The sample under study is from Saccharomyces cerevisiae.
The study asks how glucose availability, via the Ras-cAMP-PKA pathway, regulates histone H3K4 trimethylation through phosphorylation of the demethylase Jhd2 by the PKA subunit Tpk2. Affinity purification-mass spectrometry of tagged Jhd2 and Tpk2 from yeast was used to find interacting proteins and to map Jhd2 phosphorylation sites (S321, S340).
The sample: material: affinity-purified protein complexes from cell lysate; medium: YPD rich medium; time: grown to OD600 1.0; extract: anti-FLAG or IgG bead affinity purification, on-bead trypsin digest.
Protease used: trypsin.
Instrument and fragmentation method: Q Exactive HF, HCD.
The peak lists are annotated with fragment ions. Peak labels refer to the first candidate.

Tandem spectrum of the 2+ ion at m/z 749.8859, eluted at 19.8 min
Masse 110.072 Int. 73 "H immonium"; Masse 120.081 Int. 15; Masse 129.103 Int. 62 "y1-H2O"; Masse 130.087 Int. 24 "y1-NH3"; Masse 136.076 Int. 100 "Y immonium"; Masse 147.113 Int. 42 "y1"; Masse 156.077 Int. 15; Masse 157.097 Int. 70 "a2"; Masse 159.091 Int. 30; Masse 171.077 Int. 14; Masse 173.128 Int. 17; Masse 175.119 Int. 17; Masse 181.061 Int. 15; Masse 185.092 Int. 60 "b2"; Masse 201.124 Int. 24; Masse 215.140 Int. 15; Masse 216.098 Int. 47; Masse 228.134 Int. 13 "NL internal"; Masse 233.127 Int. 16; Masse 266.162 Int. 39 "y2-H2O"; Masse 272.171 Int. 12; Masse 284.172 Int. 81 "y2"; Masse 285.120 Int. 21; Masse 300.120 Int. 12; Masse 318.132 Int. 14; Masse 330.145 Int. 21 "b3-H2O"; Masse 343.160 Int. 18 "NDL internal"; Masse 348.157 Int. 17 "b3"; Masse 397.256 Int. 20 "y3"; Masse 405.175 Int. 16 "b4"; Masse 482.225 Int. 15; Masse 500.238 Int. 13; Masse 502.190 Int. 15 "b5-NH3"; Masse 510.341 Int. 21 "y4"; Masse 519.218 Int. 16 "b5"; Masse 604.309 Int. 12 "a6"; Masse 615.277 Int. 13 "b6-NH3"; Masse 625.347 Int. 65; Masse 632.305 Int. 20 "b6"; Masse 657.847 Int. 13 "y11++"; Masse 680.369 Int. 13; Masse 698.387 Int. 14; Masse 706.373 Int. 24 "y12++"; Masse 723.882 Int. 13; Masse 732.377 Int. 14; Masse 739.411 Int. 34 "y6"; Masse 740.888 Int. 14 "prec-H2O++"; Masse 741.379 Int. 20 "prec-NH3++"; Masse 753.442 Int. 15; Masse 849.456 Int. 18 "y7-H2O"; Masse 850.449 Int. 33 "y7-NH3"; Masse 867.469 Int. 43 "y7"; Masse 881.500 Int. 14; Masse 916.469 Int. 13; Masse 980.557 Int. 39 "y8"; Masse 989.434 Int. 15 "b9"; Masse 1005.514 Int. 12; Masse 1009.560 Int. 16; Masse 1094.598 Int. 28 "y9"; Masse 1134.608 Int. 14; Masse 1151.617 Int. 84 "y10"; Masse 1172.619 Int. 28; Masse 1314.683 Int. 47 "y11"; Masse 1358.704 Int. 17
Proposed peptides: {"SPYGNLQNDLIHK": 0.99}
Modified residues: none
Molecular formula: C66H103N19O21
Backbone bonds with an ion: 11 of 12
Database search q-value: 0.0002
Taxon: Saccharomyces cerevisiae
Precursor neutral mass: 1497.757 Da
Termini: one end was not made by the enzyme
Stretches of unproven order: N8-D9